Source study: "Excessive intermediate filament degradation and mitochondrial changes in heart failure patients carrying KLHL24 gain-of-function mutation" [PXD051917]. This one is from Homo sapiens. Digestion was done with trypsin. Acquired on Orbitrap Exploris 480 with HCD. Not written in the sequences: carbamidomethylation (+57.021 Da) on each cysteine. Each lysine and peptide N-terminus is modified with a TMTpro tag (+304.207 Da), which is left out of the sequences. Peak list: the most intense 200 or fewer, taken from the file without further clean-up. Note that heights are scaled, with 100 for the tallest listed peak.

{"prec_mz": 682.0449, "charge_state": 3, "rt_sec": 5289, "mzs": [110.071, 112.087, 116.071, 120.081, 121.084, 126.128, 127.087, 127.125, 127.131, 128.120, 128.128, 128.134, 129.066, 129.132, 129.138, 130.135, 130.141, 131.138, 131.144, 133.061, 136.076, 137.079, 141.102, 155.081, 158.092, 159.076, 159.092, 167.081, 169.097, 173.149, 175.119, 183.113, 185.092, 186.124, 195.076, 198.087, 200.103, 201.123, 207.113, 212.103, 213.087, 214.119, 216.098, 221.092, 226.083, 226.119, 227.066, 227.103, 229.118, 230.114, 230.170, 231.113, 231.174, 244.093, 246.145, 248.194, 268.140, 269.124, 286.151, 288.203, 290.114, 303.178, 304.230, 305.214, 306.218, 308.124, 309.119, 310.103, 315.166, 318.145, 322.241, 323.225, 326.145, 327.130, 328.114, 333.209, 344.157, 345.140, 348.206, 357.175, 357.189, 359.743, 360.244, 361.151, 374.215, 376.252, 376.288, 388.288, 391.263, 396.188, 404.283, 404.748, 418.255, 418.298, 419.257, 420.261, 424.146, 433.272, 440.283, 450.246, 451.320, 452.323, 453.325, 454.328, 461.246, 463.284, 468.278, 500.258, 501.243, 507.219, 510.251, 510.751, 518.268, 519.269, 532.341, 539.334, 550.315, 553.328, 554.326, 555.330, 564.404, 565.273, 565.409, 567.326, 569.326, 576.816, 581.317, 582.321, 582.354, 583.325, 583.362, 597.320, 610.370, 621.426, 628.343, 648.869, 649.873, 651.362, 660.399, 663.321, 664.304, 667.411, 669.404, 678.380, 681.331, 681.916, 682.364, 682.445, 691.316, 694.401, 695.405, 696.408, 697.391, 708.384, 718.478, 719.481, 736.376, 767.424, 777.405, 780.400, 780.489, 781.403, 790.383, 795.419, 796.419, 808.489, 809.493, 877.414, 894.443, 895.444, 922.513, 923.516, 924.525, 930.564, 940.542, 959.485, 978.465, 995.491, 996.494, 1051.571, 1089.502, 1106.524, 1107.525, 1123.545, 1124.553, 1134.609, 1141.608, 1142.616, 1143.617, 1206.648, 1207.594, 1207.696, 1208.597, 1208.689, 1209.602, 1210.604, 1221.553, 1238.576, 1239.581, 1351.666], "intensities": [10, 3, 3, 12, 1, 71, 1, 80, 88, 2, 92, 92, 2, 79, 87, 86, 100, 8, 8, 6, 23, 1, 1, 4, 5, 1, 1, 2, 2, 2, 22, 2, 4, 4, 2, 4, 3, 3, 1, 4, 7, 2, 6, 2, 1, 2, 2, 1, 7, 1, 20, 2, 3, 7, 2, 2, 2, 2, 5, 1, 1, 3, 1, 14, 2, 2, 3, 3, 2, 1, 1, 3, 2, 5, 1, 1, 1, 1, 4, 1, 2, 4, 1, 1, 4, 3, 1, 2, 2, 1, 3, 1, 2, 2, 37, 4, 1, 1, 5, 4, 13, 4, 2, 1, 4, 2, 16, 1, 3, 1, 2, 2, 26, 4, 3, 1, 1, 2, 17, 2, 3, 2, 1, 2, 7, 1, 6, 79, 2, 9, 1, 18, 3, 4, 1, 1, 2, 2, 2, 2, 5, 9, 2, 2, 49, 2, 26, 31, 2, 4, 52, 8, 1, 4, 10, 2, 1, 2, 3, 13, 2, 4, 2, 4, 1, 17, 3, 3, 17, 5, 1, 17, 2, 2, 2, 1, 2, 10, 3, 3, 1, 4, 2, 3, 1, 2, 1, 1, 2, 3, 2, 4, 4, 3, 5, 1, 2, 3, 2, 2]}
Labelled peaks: 451.320 (y1), 564.404 (y2), 621.426 (y3), 718.478 (y4), 359.743 (y4²⁺), 930.564 (y6), 697.391 (y11²⁺), 376.252 (b1), 463.284 (b2), 550.315 (b3), 651.362 (b4), 708.384 (b5), 795.419 (b6), 777.405 (b6-H2O), 767.424 (a6), 120.081 (immonium F), 305.214 (intact tag), 126.128 (reporter ion), 127.125 (reporter ion), 127.131 (reporter ion), 128.128 (reporter ion), 128.134 (reporter ion), 129.132 (reporter ion), 129.138 (reporter ion), 130.135 (reporter ion), 130.141 (reporter ion), 131.138 (reporter ion), 131.144 (reporter ion), 121.084 (immonium F M+1), 306.218 (intact tag M+1), 360.244 (y4²⁺ M+1), 452.323 (y1 M+1), 453.325 (y1 M+2), 565.409 (y2 M+1), 719.481 (y4 M+1), 796.419 (b6 M+1)
Assignment: ASSTGSFTAPDPGLK (0.90)
Modified residues: only the fixed ones
Error: -0.2 ppm
Share of listed intensity explained: 50%
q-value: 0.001
From protein: SURP and G-patch domain-containing protein 1 (SUGP1, Q8IWZ8)
Measured neutral mass: 2043.113 Da
Order not shown by the fragments: F7-A9, P10-D11
Likely co-fragmented peptide: NYILDQTNVYGSAQR [z=3] - 175.119 (y1), 303.178 (y2), 374.215 (y3), 461.246 (y4), 518.268 (y5), 582.321 (b2), 681.331 (y6), 695.405 (b3), 780.400 (y7), 808.489 (b4), 894.443 (y8), 923.516 (b5), 995.491 (y9), 1051.571 (b6), 1123.545 (y10), 1238.576 (y11), 1351.666 (y12)